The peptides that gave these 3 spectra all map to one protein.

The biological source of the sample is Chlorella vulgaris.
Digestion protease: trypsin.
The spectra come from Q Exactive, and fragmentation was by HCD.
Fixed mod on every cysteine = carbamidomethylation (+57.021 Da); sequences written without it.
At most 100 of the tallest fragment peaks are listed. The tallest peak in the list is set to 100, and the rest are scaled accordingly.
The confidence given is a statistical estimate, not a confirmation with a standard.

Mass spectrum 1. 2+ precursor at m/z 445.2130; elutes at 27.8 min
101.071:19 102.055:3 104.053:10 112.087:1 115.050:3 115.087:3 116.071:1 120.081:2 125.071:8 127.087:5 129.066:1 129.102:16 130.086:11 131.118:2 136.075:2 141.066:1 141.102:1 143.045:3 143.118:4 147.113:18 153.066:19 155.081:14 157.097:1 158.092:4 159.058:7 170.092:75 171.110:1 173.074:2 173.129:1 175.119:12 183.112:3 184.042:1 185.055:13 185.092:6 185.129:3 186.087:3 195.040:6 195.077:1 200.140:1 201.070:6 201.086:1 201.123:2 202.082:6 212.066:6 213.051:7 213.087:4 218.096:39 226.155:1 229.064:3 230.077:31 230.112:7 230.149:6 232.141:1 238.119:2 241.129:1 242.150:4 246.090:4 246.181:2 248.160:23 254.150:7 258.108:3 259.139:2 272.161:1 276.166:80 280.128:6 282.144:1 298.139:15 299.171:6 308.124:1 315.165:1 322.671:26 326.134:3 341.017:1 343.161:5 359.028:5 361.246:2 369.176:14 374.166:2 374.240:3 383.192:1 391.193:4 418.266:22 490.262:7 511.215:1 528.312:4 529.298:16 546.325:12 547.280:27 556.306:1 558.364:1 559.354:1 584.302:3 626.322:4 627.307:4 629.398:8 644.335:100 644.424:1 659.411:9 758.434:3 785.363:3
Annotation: [(104.053, "immonium M"), (112.087, "immonium R-NH3"), (158.092, "y1-NH3+"), (175.119, "y1+"), (218.096, "a2+"), (229.064, "b2-NH3+"), (246.090, "b2+"), (254.150, "int(PGV)"), (259.139, "y2-NH3+"), (276.166, "y2+"), (322.671, "y6++"), (369.176, "int(PGVD)"), (374.166, "y3-NH3+"), (391.193, "y3+"), (490.262, "y4+"), (547.280, "y5+"), (626.322, "y6-H2O+"), (627.307, "y6-NH3+"), (644.335, "y6+")]
Proposed sequence: NMPGVDTR (99%)

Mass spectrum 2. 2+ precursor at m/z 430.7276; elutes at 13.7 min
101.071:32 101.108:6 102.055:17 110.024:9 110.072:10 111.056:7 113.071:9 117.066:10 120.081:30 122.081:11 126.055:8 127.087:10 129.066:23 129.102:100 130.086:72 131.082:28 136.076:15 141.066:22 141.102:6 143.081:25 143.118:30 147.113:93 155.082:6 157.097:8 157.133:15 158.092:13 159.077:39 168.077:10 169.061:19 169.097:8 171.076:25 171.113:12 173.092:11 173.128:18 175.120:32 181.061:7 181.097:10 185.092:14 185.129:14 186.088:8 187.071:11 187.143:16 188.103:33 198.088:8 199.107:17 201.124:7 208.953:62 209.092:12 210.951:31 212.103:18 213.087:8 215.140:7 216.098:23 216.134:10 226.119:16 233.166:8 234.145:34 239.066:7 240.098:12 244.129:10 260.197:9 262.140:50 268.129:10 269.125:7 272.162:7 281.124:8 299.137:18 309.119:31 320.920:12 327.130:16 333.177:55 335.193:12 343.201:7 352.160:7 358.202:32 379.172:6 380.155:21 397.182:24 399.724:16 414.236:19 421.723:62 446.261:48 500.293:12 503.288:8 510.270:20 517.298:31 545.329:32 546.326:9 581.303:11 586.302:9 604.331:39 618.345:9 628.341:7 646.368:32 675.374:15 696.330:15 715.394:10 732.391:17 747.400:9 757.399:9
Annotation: [(101.071, "a1+"), (101.108, "immonium K"), (129.102, "y1-H2O+"), (130.086, "y1-NH3+"), (147.113, "y1+"), (158.092, "a2+"), (168.077, "b2-H2O+"), (169.061, "b2-NH3+"), (186.088, "b2+"), (198.088, "int(GAS-H2O)"), (216.098, "int(GAS)"), (240.098, "b3-NH3+"), (244.129, "y2-H2O+"), (262.140, "y2+"), (272.162, "int(SAL)"), (327.130, "b4-NH3+"), (333.177, "y3+"), (343.201, "int(ASAL)"), (397.182, "b5-H2O+"), (421.723, "precursor-H2O++"), (446.261, "y4+"), (510.270, "b6-H2O+"), (517.298, "y5+"), (581.303, "b7-H2O+"), (604.331, "y6+"), (675.374, "y7+"), (696.330, "b8-H2O+"), (732.391, "y8+")]
Proposed sequence: QGASALADK (99%)

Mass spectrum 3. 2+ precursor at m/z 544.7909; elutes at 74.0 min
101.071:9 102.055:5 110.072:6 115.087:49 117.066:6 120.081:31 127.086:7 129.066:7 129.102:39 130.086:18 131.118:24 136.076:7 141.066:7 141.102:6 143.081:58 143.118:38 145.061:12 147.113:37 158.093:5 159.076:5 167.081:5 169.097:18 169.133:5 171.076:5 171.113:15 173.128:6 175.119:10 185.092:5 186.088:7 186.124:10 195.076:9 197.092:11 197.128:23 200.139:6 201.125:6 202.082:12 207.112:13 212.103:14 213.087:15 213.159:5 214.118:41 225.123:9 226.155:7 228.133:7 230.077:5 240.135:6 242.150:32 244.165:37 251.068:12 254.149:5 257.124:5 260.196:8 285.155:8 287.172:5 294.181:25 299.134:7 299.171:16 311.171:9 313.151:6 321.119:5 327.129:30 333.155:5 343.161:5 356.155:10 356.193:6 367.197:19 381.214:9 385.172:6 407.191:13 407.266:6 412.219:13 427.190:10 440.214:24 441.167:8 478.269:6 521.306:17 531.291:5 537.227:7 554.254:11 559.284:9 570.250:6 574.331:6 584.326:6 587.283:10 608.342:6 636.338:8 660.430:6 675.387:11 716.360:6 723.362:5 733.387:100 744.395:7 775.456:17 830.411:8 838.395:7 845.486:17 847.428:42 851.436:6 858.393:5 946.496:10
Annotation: [(115.087, "a2+"), (120.081, "immonium F"), (129.102, "y1-H2O+"), (130.086, "y1-NH3+"), (143.081, "b2+"), (147.113, "y1+"), (242.150, "b3+"), (285.155, "int(AVN)"), (294.181, "y2+"), (311.171, "int(VNP)"), (327.129, "int(NPD)"), (343.161, "int(DNL)"), (356.193, "b4+"), (367.197, "y6++"), (407.266, "y3+"), (440.214, "int(PDNL)"), (521.306, "y4+"), (587.283, "int(PDNLF)"), (636.338, "y5+"), (716.360, "y6-NH3+"), (733.387, "y6+"), (830.411, "y7-NH3+"), (847.428, "y7+"), (946.496, "y8+")]
Proposed sequence: AAVNPDNLFK (99%)

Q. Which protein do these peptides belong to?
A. Antifreeze protein (D9Q98_007846, A0A9D4THN4).

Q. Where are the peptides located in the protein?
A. NMPGVDTR (93-100), QGASALADK (171-179), AAVNPDNLFK (266-275).

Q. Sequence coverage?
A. Covered: 27 of 276 residues = 10%.